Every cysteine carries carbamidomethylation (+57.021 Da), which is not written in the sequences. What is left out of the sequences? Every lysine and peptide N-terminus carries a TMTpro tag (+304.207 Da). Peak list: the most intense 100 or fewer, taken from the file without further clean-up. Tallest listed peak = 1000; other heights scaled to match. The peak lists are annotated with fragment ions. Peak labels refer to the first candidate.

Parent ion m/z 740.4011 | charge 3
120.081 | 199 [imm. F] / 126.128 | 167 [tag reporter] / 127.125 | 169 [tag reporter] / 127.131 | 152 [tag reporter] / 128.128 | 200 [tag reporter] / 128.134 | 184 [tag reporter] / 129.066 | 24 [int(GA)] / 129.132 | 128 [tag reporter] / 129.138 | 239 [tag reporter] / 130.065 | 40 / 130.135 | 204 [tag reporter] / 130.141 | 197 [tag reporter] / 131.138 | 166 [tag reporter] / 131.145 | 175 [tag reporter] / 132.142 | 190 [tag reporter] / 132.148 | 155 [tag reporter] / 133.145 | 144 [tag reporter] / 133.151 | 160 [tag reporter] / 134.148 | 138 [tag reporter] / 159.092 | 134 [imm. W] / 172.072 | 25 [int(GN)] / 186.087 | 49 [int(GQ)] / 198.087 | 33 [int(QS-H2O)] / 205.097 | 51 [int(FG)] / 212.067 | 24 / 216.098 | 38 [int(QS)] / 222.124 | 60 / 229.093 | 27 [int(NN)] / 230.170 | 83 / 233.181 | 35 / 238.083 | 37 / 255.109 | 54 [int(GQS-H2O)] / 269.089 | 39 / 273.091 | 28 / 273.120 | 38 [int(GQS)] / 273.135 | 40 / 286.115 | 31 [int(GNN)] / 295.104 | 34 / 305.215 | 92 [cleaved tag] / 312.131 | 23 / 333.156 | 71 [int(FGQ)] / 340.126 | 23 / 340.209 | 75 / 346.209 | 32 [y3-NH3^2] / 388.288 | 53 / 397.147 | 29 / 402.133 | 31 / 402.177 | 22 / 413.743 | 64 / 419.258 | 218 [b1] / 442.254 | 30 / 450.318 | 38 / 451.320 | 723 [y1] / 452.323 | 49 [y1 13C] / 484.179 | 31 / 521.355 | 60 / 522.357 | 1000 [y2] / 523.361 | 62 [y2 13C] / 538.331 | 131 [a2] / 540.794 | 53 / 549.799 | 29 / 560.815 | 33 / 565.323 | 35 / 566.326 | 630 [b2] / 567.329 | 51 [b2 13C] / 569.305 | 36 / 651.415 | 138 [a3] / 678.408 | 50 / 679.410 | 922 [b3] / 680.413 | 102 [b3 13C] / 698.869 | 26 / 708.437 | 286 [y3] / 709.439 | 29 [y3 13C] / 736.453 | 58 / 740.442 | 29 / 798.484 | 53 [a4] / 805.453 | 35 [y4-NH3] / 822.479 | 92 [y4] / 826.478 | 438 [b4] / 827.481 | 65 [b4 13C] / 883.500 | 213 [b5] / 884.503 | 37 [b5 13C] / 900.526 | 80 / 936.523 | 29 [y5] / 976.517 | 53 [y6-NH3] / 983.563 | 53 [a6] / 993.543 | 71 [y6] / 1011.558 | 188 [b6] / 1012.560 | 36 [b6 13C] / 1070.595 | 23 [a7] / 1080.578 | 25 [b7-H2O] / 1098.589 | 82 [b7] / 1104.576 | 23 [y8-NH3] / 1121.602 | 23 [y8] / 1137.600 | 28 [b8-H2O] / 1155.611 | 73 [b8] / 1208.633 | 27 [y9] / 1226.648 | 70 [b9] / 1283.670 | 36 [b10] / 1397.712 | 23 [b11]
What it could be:
1. NFIFGQSGAGNNWAK | 0.99
PTMs: only the fixed ones; Precursor error: +1.5 ppm; Backbone bonds with an ion: 14 of 14; Residues the ladder does not order: none

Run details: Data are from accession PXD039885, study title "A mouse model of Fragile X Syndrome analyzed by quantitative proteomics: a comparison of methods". This sample is of Mus musculus origin. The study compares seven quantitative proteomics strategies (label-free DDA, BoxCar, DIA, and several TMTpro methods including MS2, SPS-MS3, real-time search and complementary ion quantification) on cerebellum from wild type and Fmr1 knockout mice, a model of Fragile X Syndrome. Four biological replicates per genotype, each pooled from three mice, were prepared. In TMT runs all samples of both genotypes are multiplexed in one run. Conditions of this sample: material: cerebellum; tmt mix: wild type and Fmr1 knockout. The protease used was trypsin. Instrument: Orbitrap Eclipse, HCD.